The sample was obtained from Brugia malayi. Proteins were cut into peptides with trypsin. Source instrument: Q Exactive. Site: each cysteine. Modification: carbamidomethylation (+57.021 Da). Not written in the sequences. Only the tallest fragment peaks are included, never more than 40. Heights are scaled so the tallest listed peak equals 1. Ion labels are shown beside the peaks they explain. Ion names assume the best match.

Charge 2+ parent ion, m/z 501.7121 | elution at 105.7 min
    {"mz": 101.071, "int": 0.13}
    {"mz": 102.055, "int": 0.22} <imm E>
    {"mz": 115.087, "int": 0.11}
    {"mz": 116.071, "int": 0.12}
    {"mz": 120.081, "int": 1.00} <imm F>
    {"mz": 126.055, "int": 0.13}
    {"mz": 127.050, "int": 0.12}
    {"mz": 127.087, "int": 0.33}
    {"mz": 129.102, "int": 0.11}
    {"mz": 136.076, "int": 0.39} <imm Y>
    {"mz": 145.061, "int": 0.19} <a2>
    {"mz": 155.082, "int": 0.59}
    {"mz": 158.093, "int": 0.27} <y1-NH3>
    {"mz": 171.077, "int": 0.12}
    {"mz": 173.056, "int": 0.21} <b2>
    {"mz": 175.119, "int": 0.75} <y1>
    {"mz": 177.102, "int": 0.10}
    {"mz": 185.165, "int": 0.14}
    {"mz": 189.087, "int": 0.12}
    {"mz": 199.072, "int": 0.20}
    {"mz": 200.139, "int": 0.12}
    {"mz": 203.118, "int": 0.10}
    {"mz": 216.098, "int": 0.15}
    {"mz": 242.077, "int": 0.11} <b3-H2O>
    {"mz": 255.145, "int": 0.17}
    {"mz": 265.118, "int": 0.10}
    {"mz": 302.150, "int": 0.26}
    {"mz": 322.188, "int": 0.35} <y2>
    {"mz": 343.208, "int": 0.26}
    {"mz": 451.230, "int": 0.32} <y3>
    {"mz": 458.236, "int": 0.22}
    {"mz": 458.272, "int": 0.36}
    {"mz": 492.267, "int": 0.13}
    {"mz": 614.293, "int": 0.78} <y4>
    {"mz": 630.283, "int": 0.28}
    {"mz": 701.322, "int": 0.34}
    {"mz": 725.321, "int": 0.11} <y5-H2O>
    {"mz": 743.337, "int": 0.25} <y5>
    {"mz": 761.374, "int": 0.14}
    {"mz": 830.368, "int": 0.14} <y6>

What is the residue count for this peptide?
It contains 8 residues.

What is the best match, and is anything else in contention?
* DGSEYEFR (99%)

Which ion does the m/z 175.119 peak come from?
The peak at m/z 175.119 is assigned to y1, which represents the last residue (R), charge 1+.

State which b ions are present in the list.
b2.